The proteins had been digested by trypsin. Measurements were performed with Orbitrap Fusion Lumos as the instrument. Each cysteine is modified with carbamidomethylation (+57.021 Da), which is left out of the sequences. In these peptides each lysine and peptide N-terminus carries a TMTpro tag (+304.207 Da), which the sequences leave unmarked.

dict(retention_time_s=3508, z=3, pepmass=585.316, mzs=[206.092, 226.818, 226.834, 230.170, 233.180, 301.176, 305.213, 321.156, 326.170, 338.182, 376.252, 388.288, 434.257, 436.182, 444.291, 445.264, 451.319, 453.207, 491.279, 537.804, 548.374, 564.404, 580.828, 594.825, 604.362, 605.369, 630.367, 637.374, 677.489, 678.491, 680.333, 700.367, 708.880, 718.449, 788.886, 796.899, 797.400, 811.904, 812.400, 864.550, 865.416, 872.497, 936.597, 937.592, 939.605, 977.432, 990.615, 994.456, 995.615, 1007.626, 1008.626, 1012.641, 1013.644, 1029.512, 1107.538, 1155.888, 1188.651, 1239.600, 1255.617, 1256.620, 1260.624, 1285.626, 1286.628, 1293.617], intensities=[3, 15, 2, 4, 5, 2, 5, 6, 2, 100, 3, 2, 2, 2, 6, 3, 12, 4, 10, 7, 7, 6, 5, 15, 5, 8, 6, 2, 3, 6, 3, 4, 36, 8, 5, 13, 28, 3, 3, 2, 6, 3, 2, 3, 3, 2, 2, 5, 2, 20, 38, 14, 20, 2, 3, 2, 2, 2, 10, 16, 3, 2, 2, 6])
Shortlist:
- RWLEANNIDYR (very high)
PTMs: only the fixed ones
Intensity explained: 41%
Cleavages seen: 8 of 10
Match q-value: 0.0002
Observed mass: 1752.926 Da
Order taken from the database: A5-N6, Y10-R11
Explained peaks:
- cleaved tag, 305.21
- y2-NH3, 321.16
- y2, 338.18
- y3-NH3, 436.18
- b4 2+, 445.26
- y3, 453.21
- b6 2+, 537.80
- b7 2+, 594.83
- b2-NH3, 630.37
- y5, 680.33
- b9-NH3 2+, 700.37
- b9 2+, 708.88
- y7, 865.42
- b4-NH3, 872.50
- y8-NH3, 977.43
- y8, 994.46
- y9, 1107.54
- b7, 1188.65
- y10, 1293.62